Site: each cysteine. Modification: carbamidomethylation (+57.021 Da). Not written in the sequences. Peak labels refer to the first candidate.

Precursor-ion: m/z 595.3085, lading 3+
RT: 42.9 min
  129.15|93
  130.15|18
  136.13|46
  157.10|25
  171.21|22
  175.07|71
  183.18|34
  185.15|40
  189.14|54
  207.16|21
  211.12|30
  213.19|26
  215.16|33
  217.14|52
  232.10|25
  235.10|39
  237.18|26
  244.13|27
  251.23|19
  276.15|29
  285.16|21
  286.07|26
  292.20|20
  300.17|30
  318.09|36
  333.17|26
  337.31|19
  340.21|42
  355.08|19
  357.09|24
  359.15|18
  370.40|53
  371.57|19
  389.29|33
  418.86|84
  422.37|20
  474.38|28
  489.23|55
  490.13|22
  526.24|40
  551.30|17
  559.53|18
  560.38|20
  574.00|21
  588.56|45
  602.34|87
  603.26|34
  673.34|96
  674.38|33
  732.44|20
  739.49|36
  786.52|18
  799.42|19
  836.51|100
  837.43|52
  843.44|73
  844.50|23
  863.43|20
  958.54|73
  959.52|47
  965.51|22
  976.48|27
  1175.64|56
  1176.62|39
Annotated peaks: 175.07: y1 +R; 489.23: y3 +WQ; 602.34: y4 +L; 739.49: y5 +H; 370.40: y5++; 836.51: y6 +P; 418.86: y6++; 965.51: y7 +E; 1175.64: y9 +PL; 588.56: y9++; 217.14: b2 +SE; 318.09: b3 +T; 157.10: y1-H2O; 285.16: y2-H2O; 286.07: y2-NH3; 474.38: y7-H2O++; 300.17: b3-H2O; 732.44: b12-H2O++; 189.14: a2; 136.13: Imm-Y; 490.13: y3 13C; 603.26: y4 13C; 837.43: y6 13C; 1176.62: y9 13C
First choice: SETYKPLEPHLWQR (99%)
Calculated monoisotopic mass: 1782.9053 Da
Matched intensity: 46%
Protein match: Sterile alpha motif domain-containing protein 9-like (SAMD9L, Q8IVG5)
Organism: Homo sapiens

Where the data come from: The sample originates from Homo sapiens. Recorded for this sample: run type: fraction series; strain: HCCLM3; material: cultured cells; health: hepatocellular carcinoma; medium: DMEM with 10% fetal bovine serum; extract: whole-cell lysate tryptic peptides, high-pH reversed-phase fractionated; fraction: 4. Digestion of the proteins employed trypsin. For these measurements the instrument was Q Exactive HF and fragmentation was done by HCD. Expect fragment mass errors of up to 0.5 m/z.